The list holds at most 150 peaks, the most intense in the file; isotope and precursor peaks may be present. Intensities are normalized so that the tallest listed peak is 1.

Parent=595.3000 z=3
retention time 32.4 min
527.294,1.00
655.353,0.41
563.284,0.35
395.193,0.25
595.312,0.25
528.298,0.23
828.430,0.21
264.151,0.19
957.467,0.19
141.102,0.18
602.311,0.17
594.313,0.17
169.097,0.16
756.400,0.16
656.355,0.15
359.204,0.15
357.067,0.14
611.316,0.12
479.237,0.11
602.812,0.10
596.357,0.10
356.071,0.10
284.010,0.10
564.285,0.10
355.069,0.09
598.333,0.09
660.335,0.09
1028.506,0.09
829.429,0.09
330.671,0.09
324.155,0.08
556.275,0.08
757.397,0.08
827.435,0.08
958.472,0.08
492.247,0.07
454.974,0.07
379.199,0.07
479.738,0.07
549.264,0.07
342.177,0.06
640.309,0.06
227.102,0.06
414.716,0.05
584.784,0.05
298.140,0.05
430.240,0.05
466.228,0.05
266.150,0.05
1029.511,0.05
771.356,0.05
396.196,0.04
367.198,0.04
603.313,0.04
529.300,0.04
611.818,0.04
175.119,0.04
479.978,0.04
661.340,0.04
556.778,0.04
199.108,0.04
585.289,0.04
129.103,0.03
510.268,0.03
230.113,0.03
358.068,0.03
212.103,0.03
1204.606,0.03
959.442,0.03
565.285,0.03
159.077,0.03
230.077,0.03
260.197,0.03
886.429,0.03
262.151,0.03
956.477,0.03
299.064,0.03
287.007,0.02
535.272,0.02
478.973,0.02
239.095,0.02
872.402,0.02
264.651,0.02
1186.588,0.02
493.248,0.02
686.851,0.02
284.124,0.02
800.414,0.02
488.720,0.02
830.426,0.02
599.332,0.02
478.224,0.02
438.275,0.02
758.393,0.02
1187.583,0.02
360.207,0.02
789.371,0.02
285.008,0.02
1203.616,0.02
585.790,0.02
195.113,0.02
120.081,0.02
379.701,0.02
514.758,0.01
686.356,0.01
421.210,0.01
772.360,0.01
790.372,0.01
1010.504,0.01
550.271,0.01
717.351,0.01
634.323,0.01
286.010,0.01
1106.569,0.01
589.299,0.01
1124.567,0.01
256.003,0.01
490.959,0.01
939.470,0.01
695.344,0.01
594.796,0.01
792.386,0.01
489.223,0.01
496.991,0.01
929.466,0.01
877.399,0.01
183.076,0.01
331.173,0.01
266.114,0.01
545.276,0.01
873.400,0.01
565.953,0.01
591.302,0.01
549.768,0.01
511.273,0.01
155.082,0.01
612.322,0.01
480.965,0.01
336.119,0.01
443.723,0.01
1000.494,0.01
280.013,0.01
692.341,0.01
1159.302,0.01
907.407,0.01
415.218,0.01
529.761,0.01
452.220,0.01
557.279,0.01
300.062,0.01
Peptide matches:
* APPEPAPPAEATGAPAPSR (confidence 80%)
* PAPEPAPPAEATGAPAPSR (confidence 10%)
Two adjacent residues could be the other way round.
Observed mass: 1782.878 Da
Marked peaks, taking the likeliest candidate: 141.102 a2, 159.077 internal TG, 169.097 b2, 175.119 y1, 195.113 internal PP, 199.108 internal PE-CO, 212.103 internal ATG-H2O, 227.102 internal PE, 230.113 internal ATG, 262.151 y2, 264.151 y5++, 264.651 y5++ M+1, 266.150 b3, 298.140 internal EPA, 324.155 internal PPE, 342.177 y3-NH3, 359.204 y3, 360.207 y3 M+1, 367.198 a4, 395.193 b4, 396.196 b4 M+1, 421.210 internal PPEP, 430.240 y4, 466.228 internal PPAEA, 492.247 b5, 493.248 b5 M+1, 510.268 y5-NH3, 511.273 y5-NH3 M+1, 527.294 y5, 528.298 y5 M+1, 529.300 y5 M+2, 545.276 b6-H2O, 563.284 b6, 564.285 b6 M+1, 565.285 b6 M+2, 589.299 prec-H2O+++, 598.333 y6, 599.332 y6 M+1, 602.311 y13-H2O++, 602.812 y13-H2O++ M+1, 603.313 y13-H2O++ M+2, 611.316 y13++, 611.818 y13++ M+1, 612.322 y13++ M+2, 655.353 y7, 656.355 y7 M+1, 660.335 b7, 661.340 b7 M+1, 686.356 y15-H2O++, 686.851 y15-NH3++, 756.400 y8, 757.397 y8 M+1, 827.435 y9, 828.430 b9, 829.429 b9 M+1, 830.426 b9 M+2, 956.477 y10, 957.467 b10, 958.472 b10 M+1, 1010.504 b11-H2O, 1028.506 b11, 1029.511 b11 M+1, 1106.569 y12-H2O, 1124.567 y12, 1203.616 y13-H2O, 1204.606 y13-NH3

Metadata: The sample analysed here came from Homo sapiens. The proteins had been digested by trypsin. MS2 fragmentation method: HCD.